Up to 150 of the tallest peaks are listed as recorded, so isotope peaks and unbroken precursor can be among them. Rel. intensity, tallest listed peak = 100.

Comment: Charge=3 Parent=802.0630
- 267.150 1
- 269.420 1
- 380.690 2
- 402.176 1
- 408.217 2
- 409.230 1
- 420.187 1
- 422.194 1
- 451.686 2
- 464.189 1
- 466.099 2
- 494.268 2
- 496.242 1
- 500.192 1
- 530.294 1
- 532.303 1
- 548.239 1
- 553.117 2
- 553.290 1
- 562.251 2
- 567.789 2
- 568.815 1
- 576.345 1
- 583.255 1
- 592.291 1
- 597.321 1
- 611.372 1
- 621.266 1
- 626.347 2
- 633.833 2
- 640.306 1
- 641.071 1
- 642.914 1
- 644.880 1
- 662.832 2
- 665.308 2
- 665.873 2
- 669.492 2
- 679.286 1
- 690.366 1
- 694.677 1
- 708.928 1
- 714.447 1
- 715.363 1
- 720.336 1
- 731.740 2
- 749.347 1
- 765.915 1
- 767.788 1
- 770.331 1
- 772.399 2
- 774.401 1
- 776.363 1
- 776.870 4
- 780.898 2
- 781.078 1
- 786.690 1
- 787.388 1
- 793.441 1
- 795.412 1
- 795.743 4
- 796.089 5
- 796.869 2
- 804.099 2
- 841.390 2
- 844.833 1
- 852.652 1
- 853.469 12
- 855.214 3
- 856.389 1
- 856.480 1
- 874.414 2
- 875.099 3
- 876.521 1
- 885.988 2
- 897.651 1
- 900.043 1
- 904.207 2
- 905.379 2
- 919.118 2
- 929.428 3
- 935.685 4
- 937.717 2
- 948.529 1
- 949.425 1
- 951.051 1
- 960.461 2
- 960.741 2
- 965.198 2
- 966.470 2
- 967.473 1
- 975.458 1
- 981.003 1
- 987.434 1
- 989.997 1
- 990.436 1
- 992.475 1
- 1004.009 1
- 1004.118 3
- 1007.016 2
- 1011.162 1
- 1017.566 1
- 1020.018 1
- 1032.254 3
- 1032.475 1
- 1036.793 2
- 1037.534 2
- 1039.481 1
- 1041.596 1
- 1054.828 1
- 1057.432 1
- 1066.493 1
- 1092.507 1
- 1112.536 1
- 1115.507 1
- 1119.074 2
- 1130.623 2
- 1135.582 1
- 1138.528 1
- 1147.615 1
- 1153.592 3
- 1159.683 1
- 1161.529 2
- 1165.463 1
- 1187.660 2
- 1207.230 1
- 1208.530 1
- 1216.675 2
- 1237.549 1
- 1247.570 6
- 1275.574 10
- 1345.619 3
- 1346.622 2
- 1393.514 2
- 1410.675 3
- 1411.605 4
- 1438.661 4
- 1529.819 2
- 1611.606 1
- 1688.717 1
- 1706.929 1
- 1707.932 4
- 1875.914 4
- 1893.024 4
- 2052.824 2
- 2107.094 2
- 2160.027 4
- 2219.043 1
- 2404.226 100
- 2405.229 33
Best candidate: FTREPQDTYHYLPFSLPHR
ID confidence: 0.35
Other contenders: -
Observed mass: 2403.167 Da
Ions assigned: y_3 = 409.230, y_7 = 853.469, y_10++ = 633.833, y_11++ = 715.363, y_12++ = 765.915, b_7 = 874.414, b_8 = 975.458, b_9 = 1138.528, b_10 = 1275.574, b_11 = 1438.661, b_12++ = 776.363, y_8-H2O = 948.529, b_7-H2O = 856.389

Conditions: Biological source: Homo sapiens. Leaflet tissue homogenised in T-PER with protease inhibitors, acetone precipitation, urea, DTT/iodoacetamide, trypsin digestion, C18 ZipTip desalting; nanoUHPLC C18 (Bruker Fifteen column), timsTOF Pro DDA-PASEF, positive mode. enzyme=trypsin.